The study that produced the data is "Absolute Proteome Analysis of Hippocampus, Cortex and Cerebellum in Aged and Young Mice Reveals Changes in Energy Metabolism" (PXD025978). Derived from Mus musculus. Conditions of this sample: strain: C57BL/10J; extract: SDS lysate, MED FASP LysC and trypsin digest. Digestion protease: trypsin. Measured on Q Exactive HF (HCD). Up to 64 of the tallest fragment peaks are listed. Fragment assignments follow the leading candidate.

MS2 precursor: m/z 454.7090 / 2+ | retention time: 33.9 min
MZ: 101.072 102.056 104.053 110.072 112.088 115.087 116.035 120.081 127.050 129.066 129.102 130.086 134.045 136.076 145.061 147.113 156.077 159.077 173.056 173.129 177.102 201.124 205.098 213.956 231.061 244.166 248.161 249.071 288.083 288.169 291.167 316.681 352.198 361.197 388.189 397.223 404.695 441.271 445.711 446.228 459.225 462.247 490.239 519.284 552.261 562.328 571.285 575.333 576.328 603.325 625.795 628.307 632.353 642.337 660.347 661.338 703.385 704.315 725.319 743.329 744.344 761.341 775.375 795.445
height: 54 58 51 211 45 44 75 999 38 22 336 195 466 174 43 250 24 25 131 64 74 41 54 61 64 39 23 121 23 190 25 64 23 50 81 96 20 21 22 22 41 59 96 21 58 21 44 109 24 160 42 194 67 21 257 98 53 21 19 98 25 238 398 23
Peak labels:
134.045: y1
249.071: y2
704.315: y6
761.341: y7
205.098: b2
361.197: b3
490.239: b4
603.325: b5
660.347: b6
775.375: b7
388.189: b7 2+
116.035: y1-H2O
231.061: y2-H2O
288.083: y3-H2O
743.329: y7-H2O
642.337: b6-H2O
177.102: a2
462.247: a4
575.333: a5
632.353: a6
445.711: prec-H2O 2+
145.061: GD-CO internal
173.056: GD internal
102.056: imm. E
112.088: imm. R-NH3
120.081: imm. F
Best match: FGRELGDD
How sure: 0.99
PTMs: none | Formula: C38H57N11O15 | Calculated mass: 907.4036 Da | Precursor error: -0.1 ppm | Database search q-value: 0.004 | Source protein: Endophilin-A1 (Sh3gl2, Q62420) | Protein positions: 100-107 | Protein's organism: Mus musculus | Observed mass: 907.403 Da